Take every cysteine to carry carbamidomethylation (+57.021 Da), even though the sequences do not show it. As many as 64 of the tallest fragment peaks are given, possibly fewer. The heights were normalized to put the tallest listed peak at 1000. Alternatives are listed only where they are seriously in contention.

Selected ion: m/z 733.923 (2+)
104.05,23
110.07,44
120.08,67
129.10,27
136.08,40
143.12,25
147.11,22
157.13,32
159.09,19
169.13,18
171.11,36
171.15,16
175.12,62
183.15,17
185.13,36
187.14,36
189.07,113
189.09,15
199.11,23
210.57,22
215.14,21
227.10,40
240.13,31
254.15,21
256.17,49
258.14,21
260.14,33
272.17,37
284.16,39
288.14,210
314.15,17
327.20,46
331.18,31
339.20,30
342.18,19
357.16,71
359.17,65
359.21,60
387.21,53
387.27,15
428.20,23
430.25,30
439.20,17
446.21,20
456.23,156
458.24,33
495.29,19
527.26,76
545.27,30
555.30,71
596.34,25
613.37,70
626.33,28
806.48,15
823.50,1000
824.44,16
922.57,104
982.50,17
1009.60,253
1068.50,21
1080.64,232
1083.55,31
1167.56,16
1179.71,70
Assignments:
- 175.12: y1 +R
- 387.27: y3 +VI
- 613.37: y5 +PE
- 823.50: y7 +PI
- 922.57: y8 +V
- 1009.60: y9 +S
- 1080.64: y10 +A
- 1179.71: y11 +V
- 189.07: b2 +MG
- 288.14: b3 +V
- 387.21: b4 +V
- 458.24: b5 +A
- 545.27: b6 +S
- 596.34: y5-NH3
- 806.48: y7-NH3
- 527.26: b6-H2O
- 626.33: b7-H2O
- 260.14: a3
- 359.21: a4
- 430.25: a5
- 143.12: internal-VA-CO
- 171.11: internal-VA
- 199.11: internal-PE-CO
- 227.10: internal-PE
- 240.13: internal-VAS-H2O
- 256.17: internal-GVV
- 258.14: internal-VAS
- 284.16: internal-SVP
- 327.20: internal-GVVA
- 104.05: Imm-M
Match: MGVVASVPIPEVIR, 0.99
Modifications: none
Formula: C66H115N17O18S
Calculated monoisotopic mass: 1465.8327 Da
Backbone bonds with an ion: 9 of 13
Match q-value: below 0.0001
Protein: ABC-type transporter, periplasmic component (H16_A0935, Q0KD40)
Protein's organism: Cupriavidus necator
Order not shown by the fragments: M1-G2, P8-I9, P10-E11, V12-I13

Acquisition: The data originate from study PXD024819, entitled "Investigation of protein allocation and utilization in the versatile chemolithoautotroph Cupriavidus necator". Taxonomy: Cupriavidus necator H16. The sample: strain: H16 (DSM 428); genome: GCA_000009285.2; material: whole cells; setting: chemostat steady state; medium: minimal medium, ammonium limitation (fructose carbon source); dilution rate: 0.20 per hour. Digestion protease: trypsin. Mass spectrometer Q Exactive HF, fragmentation HCD.